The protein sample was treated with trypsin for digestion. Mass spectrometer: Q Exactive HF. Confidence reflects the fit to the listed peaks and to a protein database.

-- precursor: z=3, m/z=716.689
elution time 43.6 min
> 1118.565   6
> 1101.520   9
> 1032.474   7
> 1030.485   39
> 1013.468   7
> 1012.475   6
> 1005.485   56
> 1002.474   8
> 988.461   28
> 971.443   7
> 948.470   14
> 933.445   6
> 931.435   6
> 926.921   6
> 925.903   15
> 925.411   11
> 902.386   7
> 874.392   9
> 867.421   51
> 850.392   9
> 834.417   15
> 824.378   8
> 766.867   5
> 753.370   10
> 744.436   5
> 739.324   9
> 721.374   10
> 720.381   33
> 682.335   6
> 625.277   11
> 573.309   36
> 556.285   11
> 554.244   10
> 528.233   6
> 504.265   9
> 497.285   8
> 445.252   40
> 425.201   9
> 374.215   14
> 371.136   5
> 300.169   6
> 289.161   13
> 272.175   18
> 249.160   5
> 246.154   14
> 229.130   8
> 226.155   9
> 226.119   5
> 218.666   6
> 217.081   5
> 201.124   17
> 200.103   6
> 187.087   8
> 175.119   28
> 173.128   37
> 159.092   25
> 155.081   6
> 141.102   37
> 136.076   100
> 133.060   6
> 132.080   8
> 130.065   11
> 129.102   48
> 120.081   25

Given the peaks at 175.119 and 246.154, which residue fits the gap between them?
It works out to 71.035, which fits alanine (A) (residue mass 71.037).

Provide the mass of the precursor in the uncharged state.
The value is 2147.045 Da, the product of (m/z − 1.00728) and 3.

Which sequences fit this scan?
* KPPTEEANYLGNNFQAQAR - 99%

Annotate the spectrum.
Imm-Y (136.076) | y9 (1005.485) | b8 (867.421) | y4 (445.252) | b9 (1030.485) | y5 (573.309) | y6 (720.381) | y9-NH3 (988.461) | y1 (175.119) | Imm-F (120.081) | y7 (834.417) | y8 (948.470) | y3 (374.215) | y2 (246.154) | y5-NH3 (556.285) | b7 (753.370) | internal PPTEE (554.244) | b2 (226.155) | b8-H2O++ (425.201) | b8-NH3 (850.392) | y2-NH3 (229.130) | b9-NH3 (1013.468) | b6 (682.335) | y8-NH3 (931.435) | y10 (1118.565) | b9-H2O (1012.475) | internal PTEEA (528.233) | internal QA (200.103)